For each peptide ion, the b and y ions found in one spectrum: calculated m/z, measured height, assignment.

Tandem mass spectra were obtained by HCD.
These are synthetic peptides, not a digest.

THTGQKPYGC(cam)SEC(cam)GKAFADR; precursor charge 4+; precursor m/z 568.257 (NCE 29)
(677.972 | 10000) (y18^3+) | (239.114 | 7915) (b2) | (809.343 | 6807) (y14^2+) | (579.289 | 3750) (y5) | (679.285 | 3611) (y12^2+) | (539.898 | 2917) (y14^3+) | (508.251 | 2084) (y4) | (760.816 | 1945) (y13^2+) | (175.119 | 1666) (y1) | (644.289 | 1666) (y17^3+)
(340.162 | 1250) (b3) | (462.721 | 1250) (y8^2+) | (582.596 | 1111) (y15^3+) | (525.242 | 833) (b5) | (361.183 | 695) (y3) | (650.774 | 695) (y11^2+) | (653.337 | 695) (b6) | (873.390 | 695) (y15^2+) | (673.793 | 555) (b12^2+) | (570.759 | 417) (y10^2+)
(764.405 | 417) (y7) | (782.319 | 417) (b14^2+) | (924.436 | 417) (y8) | (290.146 | 278) (y2) | (354.195 | 278) (y6^2+) | (375.698 | 278) (b7^2+) | (382.706 | 278) (y7^2+) | (457.230 | 278) (b8^2+) | (588.259 | 278) (b16^3+) | (699.304 | 278) (b19^3+)
(707.383 | 278) (y6) | (753.809 | 278) (b13^2+) | (527.243 | 139) (y9^2+) | (565.756 | 139) (b10^2+) | (609.272 | 139) (b11^2+)

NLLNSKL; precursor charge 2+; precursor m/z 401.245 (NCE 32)
(574.356 | 10000) (y5) | (461.272 | 9502) (y4) | (260.197 | 8101) (y2) | (228.134 | 7002) (b2) | (347.229 | 6201) (y3) | (132.102 | 3401) (y1) | (341.218 | 2100) (b3) | (687.440 | 700) (y6)

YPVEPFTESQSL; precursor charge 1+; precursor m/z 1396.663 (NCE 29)
(908.436 | 10000) (y8) | (489.234 | 3401) (b4) | (963.446 | 2400) (b8) | (733.356 | 2200) (b6) | (1178.536 | 1600) (b10) | (834.403 | 1400) (b7) | (1037.479 | 1300) (y9) | (1233.600 | 900) (y11) | (1050.478 | 800) (b9) | (1265.568 | 800) (b11)
(261.123 | 700) (b2) | (664.315 | 700) (y6) | (360.192 | 600) (b3) | (434.225 | 300) (y4) | (563.267 | 300) (y5) | (347.193 | 200) (y3) | (811.383 | 100) (y7) | (1136.547 | 100) (y10)